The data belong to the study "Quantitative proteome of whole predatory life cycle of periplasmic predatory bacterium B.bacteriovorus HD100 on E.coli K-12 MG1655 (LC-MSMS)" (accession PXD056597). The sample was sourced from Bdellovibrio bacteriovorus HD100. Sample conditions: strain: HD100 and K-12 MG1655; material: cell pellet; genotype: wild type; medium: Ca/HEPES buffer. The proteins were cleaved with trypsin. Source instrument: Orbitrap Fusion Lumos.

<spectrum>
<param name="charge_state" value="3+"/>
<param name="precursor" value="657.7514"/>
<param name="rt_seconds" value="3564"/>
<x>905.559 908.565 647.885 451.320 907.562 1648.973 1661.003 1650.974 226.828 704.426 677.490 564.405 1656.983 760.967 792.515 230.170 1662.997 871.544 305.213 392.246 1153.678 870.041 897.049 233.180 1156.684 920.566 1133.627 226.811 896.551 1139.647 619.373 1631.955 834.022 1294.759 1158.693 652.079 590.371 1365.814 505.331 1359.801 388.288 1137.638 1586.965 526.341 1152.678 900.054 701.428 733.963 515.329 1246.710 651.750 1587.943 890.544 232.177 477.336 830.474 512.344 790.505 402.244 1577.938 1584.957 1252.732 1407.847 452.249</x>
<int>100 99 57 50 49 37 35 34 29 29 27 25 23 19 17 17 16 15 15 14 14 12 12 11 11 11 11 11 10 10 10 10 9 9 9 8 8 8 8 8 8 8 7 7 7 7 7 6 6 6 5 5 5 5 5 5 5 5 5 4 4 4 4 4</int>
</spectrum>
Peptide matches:
* [+304.2071]-SINK[+304.2071]QDIIK[+304.2071] [almost certain]
Mods: a TMTpro tag on the N-terminus, a TMTpro tag on K4 and a TMTpro tag on K9 | Bond coverage: 8 of 8 | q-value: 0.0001 | Source protein: Peptidase, M16 family (Bd1078, Q6MNZ4) | Location: 212-220 | Species: Bdellovibrio bacteriovorus | Observed mass: 1970.232 Da | Residues whose order the peaks leave open: none
Ions assigned: b6++ at 647.885, y1 at 451.320, b7++ at 704.426, y3 at 677.490, y2 at 564.405, b8++ at 760.967, y4 at 792.515, whole tag at 305.213, b1 at 392.246, y5 at 920.566, b3 at 619.373, b6 at 1294.759, parent-NH3+++ at 652.079, b5++ at 590.371, b2 at 505.331, b4++ at 526.341, y7++ at 733.963, parent-H2O+++ at 651.750, a2 at 477.336, y8++ at 790.505, b7 at 1407.847